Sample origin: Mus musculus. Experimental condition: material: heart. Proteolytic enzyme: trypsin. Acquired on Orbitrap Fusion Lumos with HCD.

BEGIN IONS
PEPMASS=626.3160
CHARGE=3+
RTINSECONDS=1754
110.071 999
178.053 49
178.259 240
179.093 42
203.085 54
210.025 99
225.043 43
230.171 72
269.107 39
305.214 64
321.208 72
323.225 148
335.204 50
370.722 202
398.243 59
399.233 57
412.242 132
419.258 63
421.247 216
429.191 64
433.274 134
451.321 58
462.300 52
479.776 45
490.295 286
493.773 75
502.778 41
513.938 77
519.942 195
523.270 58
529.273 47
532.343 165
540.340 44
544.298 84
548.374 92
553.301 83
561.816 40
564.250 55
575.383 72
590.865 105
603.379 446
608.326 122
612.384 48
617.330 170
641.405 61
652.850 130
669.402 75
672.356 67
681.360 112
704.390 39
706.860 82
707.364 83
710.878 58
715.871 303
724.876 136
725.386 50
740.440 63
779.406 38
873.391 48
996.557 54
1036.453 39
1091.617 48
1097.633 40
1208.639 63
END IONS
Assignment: [TMTpro]-NAIHTYTQAGSHMAA
Confidence: 0.99
Chemical formula: C74[13C]7H126N22[15N]2O25S
Theoretical neutral mass: 1875.9222 Da
Bond coverage: 11 of 14
From protein: Catalase (Cat, P24270)
Taxon: Mus musculus
Measured neutral mass: 1875.926 Da
Termini: one end was not made by the enzyme
Residues the ladder does not order: H12-A15
Assignments: 110.071 = immonium H | 203.085 = int(MA) | 269.107 = int(HM) | 305.214 = tag ion | 370.722 = b4^2 | 412.242 = b5-H2O^2 | 419.258 = b1 | 421.247 = b5^2 | 429.191 = y4 | 462.300 = a2 | 490.295 = b2 | 493.773 = b6-H2O^2 | 502.778 = b6^2 | 544.298 = b7-H2O^2 | 553.301 = b7^2 | 575.383 = a3 | 603.379 = b3 | 608.326 = b8-H2O^2 | 617.330 = b8^2 | 652.850 = b9^2 | 672.356 = b10-H2O^2 | 681.360 = b10^2 | 715.871 = b11-H2O^2 | 724.876 = b11^2 | 740.440 = b4 | 873.391 = y9 | 1036.453 = y10